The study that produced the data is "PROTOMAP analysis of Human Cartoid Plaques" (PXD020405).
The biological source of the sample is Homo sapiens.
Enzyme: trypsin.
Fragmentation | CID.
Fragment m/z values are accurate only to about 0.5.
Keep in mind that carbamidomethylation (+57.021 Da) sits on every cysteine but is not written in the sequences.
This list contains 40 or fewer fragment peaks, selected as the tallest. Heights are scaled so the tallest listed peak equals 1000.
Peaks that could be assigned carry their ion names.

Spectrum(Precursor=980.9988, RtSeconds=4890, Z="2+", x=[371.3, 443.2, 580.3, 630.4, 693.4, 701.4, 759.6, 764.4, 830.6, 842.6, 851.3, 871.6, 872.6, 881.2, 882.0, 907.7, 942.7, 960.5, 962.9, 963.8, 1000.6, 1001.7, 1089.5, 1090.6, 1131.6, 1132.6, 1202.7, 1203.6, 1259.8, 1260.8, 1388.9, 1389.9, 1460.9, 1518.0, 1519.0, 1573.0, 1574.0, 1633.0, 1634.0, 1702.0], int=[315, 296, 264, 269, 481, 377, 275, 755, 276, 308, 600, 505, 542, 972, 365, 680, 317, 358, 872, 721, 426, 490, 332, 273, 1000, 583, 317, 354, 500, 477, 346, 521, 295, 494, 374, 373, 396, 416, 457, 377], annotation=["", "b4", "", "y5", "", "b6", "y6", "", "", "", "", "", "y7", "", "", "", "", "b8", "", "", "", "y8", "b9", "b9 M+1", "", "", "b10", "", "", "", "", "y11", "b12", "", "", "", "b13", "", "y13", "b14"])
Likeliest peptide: AQKDEEKMEIQ(+0.98)EIQLK, good
Calculated monoisotopic mass: 1959.9823 Da
Mass error: +0.4 ppm
Cleavages seen: 11 of 15
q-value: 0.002
From protein: Tropomyosin alpha-1 chain (TPM1, P09493)
Neutral mass: 1959.983 Da